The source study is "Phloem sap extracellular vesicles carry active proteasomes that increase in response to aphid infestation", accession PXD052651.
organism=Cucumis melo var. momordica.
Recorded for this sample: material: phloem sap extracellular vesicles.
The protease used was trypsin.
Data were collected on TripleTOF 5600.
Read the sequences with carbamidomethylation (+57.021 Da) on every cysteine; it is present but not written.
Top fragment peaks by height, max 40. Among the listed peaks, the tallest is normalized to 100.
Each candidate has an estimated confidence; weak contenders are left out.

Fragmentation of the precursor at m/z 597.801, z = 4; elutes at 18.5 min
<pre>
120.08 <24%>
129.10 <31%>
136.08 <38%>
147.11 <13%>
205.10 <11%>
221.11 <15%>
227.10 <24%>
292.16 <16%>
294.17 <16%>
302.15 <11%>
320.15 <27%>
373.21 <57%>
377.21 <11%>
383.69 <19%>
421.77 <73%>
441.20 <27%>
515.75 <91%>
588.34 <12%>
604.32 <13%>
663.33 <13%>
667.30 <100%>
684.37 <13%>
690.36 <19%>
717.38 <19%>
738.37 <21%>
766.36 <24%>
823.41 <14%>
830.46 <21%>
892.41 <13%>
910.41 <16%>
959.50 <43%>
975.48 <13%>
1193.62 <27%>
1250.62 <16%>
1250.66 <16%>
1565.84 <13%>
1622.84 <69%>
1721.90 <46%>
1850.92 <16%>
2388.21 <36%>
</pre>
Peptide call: RHM(ox)PEVGSVEYKELESKPEK - almost certain, 99%
Modifications: oxidation on M3 | Molecular formula: C103H166N28O35S | Theoretical neutral mass: 2387.1791 Da | Explained intensity: 60%
Fragment annotation: 129.10 -> y1-H2O, 136.08 -> immonium Y, 147.11 -> y1, 227.10 -> internal PE, 373.21 -> y3, 383.69 -> b6²⁺, 441.20 -> b3, 588.34 -> y5, 667.30 -> b5, 690.36 -> y11²⁺, 717.38 -> y6, 738.37 -> a6, 766.36 -> b6, 830.46 -> y7, 892.41 -> b8-H2O, 910.41 -> b8, 959.50 -> y8, 1250.66 -> y10, 1565.84 -> y13, 1622.84 -> y14, 1721.90 -> y15, 1850.92 -> y16